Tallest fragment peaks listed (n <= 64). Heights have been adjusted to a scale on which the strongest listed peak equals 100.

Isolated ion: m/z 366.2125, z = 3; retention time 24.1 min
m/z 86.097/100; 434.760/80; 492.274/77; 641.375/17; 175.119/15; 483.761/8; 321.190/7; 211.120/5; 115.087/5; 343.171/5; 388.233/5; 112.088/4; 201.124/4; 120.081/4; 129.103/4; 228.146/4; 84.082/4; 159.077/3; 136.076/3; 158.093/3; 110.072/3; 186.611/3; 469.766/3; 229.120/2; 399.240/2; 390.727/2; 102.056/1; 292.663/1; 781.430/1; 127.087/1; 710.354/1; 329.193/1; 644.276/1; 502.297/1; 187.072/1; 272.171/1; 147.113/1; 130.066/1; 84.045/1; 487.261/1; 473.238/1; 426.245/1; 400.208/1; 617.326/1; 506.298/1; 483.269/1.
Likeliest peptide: LN[Deamidated]ARPGVGGVR
Est. probability: 99%
Next best: none close
Modifications: deamidation on N2 | Molecular formula: C46H81N17O14 | Precursor error: +0.7 ppm | Matched intensity: 86% | Cleavages seen: 6 of 10
Identified fragments:
m/z 175.12: y1 +R
m/z 388.23: y4 +GGV
m/z 641.38: y7 +PGV
m/z 321.19: y7^2+
m/z 399.24: y8^2+ +R
m/z 434.76: y9^2+ +A
m/z 492.27: y10^2+ +N[Deamidated]
m/z 229.12: b2 +LN[Deamidated]
m/z 158.09: y1-NH3
m/z 390.73: y8-NH3^2+
m/z 426.25: y9-NH3^2+
m/z 483.76: y10-NH3^2+
m/z 201.12: a2
m/z 159.08: internal N[Deamidated]A-CO
m/z 187.07: internal N[Deamidated]A
m/z 228.15: internal AR
m/z 343.17: internal N[Deamidated]AR
m/z 86.10: imm(L/I)
m/z 112.09: imm(R-NH3)

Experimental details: Sample origin: Homo sapiens. Sample conditions: treatment: SP1 motif DNA; method: label-free; digestion: trypsin and LysC. Protease: trypsin. The fragmentation method was HCD.